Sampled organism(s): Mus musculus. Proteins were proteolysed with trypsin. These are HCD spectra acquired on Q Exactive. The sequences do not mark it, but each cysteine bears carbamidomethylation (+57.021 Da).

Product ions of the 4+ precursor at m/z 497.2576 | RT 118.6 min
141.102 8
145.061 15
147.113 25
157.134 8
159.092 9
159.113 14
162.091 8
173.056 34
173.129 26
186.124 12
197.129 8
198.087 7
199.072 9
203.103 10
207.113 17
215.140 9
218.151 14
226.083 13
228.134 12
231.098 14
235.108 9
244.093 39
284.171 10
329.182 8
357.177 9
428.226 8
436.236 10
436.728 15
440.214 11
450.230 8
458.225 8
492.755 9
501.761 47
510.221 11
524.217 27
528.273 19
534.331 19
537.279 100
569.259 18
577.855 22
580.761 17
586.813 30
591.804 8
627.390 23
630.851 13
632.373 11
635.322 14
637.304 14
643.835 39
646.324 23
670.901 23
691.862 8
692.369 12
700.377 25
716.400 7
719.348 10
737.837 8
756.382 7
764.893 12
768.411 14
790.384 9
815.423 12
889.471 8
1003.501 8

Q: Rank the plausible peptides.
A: DGALTQ(deam)LNVAFSREQAHK, probability 99%

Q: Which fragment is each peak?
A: 145.061 a2 | 147.113 y1 | 173.056 b2 | 197.129 internal LT-H2O | 203.103 internal TQ(deam)-CO | 207.113 internal FS-CO | 215.140 internal LT | 226.083 b3-H2O | 228.134 internal LN | 231.098 internal TQ(deam) | 235.108 internal FS | 244.093 b3 | 284.171 y2 | 329.182 a4 | 357.177 b4 | 428.226 y7++ | 440.214 b5-H2O | 458.225 b5 | 492.755 precursor-H2O++++ | 501.761 y8++ | 528.273 y9-H2O++ | 537.279 y9++ | 569.259 b6-H2O | 586.813 y10++ | 635.322 y11-NH3++ | 643.835 y11++ | 691.862 y12-NH3++ | 692.369 y12-NH3++ iso1 | 700.377 y12++ | 756.382 y13-NH3++ | 764.893 y13++ | 768.411 y6 | 815.423 y14++

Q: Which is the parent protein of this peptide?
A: NADPH--cytochrome P450 reductase (Por, P37040), residues 585 to 602.

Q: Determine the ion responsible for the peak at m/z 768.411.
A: That peak, m/z 768.411, is y6: the last 6 residues (REQAHK), charge 1+.

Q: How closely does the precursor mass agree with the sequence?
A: With a calculated m/z of 497.2564, the error comes to +2.3 ppm.